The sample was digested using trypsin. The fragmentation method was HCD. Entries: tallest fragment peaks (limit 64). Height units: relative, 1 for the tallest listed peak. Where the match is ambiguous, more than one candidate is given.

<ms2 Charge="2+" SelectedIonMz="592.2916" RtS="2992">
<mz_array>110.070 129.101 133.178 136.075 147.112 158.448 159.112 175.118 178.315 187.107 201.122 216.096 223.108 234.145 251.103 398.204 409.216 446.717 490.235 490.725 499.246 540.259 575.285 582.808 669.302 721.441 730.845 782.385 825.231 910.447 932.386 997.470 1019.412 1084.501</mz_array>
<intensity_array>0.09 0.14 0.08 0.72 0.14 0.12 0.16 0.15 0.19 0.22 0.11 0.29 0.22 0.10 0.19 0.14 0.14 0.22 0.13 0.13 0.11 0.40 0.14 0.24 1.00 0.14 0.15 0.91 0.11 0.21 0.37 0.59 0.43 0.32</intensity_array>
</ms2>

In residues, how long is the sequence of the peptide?
10 amino acid residues.

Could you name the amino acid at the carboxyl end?
Arginine, R.

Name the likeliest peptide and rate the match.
{"VSSQIEMSFR": "high, 99%"}

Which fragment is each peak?
a2 at 159.112; y1 at 175.118; b2 at 187.107; internal SQ at 216.096; y3 at 409.216; y7-H2O²⁺ at 446.717; y8-H2O²⁺ at 490.235; y8-NH3²⁺ at 490.725; y8²⁺ at 499.246; y4 at 540.259; y5 at 669.302; y6 at 782.385; y7 at 910.447; y8 at 997.470; y9 at 1084.501

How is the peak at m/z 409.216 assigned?
The annotation at m/z 409.216 is y3, which stands for the last 3 residues (SFR), charge 1+.

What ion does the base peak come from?
The peak at m/z 669.302 belongs to y5, i.e. the last 5 residues (EMSFR), charge 1+.